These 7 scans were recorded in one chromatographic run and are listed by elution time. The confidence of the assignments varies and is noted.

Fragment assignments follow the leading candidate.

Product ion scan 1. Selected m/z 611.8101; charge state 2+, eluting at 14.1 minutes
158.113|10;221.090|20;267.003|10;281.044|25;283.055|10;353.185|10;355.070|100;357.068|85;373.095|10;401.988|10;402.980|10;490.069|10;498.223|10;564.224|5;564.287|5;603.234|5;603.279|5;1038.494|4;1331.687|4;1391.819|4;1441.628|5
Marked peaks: nothing assigned
Potential peptides: unknown

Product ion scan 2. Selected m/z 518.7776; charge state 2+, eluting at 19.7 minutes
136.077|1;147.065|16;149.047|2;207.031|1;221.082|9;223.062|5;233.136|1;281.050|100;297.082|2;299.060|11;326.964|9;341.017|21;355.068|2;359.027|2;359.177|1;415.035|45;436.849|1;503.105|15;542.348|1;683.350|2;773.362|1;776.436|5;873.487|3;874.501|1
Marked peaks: 776.44 = y7; 873.49 = y8 +P; 136.08 = imm(Y)
Potential peptides:
- YPSAMLNIK - 70%
- something unlisted - 30%

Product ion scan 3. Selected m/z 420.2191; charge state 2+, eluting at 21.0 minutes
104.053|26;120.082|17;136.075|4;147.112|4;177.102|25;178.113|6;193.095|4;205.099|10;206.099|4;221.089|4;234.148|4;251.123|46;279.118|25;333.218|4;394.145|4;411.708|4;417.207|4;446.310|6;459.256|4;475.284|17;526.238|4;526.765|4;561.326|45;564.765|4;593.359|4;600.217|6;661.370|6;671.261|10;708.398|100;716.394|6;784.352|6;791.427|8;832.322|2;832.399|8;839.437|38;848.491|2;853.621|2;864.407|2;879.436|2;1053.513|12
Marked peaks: 147.11 = y1 +K; 333.22 = y3 +SV; 561.33 = y5 +DI; 708.40 = y6 +F; 279.12 = b2 +MF; 394.15 = b3 +D; 251.12 = a2; 411.71 = prec-NH3++; 839.44 = prec; 104.05 = imm(M); 120.08 = imm(F)
Potential peptides:
- MFDISVK - 55%
- something unlisted - 45%

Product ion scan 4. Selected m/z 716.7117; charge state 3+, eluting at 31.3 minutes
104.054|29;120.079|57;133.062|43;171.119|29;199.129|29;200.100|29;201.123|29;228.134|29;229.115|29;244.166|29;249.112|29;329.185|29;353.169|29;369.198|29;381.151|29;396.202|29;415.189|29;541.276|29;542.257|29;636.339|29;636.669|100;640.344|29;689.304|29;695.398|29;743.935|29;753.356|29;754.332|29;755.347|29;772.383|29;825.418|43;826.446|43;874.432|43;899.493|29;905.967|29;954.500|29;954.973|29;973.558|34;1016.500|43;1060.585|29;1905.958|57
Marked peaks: nothing assigned
Potential peptides: unidentified

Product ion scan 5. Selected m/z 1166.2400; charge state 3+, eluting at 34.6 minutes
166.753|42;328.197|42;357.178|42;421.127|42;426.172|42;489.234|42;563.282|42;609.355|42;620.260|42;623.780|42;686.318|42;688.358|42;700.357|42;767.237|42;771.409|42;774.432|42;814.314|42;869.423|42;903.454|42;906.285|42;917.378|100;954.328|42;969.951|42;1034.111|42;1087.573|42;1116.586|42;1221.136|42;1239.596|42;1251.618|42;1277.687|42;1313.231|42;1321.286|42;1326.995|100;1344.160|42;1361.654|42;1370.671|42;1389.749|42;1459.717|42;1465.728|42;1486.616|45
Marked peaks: 903.45 = y8; 1087.57 = y10 +AL; 563.28 = b6
Potential peptides:
- YASIAGISLSSAESSSGGGAGGAVVDSAALEALTAENR - 60%
- something unlisted - 40%

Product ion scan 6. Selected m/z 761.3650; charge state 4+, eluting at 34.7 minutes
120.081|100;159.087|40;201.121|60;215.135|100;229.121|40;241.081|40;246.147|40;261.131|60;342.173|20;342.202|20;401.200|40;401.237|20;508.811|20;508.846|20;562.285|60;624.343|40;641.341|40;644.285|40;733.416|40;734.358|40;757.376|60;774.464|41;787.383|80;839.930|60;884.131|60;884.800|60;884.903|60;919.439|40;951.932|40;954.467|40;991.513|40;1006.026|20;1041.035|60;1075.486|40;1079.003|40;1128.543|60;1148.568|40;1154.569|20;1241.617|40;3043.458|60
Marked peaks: 734.36 = y7; 1148.57 = y10 +WVE; 919.44 = y16++; 229.12 = b2 +ID; 342.20 = b3 +L; 201.12 = a2
Potential peptides:
- IDLSPC(cam)INEYLDNYAIWVENSIEGSK - 60%
- something unlisted - 40%

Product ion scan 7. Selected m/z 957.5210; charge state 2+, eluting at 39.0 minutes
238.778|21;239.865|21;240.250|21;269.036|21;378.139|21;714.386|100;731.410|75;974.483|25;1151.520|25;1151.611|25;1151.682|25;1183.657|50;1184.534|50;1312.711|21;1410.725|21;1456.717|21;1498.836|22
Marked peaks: nothing assigned
Potential peptides: unassigned

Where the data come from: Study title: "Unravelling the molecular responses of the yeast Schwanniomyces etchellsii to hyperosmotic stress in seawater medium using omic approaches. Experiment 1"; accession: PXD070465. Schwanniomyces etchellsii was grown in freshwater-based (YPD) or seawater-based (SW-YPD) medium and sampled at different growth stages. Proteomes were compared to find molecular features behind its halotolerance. Sample conditions: organism: Schwanniomyces etchellsii; strain: CECT 11406; material: yeast cells. Digestion enzyme: trypsin. Tandem mass spectra were obtained on TripleTOF 6600+.